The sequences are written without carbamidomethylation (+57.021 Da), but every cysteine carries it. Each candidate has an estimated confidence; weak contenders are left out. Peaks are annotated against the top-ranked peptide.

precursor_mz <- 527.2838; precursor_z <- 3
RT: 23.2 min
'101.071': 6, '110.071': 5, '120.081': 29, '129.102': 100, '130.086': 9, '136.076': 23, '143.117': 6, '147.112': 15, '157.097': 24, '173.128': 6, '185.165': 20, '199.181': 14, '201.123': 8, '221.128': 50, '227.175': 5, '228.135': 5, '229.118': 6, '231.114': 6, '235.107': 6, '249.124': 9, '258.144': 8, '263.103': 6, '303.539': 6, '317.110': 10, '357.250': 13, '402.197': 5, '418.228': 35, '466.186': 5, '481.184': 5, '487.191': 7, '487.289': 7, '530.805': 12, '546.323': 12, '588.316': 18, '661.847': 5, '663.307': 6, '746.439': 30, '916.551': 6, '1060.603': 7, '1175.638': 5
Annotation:
y1+ +K: 147.11
y4+ +PSS: 418.23
y5+ +K: 546.32
y7+ +SI: 746.44
y9+ +GI: 916.55
y10++ +G: 487.29
y11+ +S: 1060.60
y11++: 530.81
y12++ +D: 588.32
y13++ +F: 661.85
b2+ +GV: 157.10
b3+ +T: 258.14
y1-NH3+: 130.09
a2+: 129.10
int(VT-CO): 173.13
int(VT): 201.12
int(TF-CO): 221.13
int(GGI): 228.14
int(TF-H2O): 231.11
int(FD-CO): 235.11
int(TF): 249.12
int(FD): 263.10
int(DSGG): 317.11
Imm-F: 120.08
Potential peptides:
* GVTFDSGGISIKPSSK: 0.99
Mods: none
Formula: C69H114N18O24
Calculated mass: 1578.8253 Da
Backbone bonds with an ion: 10 of 15
Source protein: leucyl aminopeptidase (H312_03374, A0A059EWH2)
Precursor neutral mass: 1578.830 Da
Residues whose order the peaks leave open: G1-V2, G8-I9, S10-I11, P13-S15

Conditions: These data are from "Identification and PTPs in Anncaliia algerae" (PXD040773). The sample comes from Anncaliia algerae. Conditions of this sample: material: purified polar tubes from germinated spores; extract: 2.5% SDS extract. Cleavage enzyme: trypsin. Fragmentation by HCD; spectra measured on Q Exactive HF.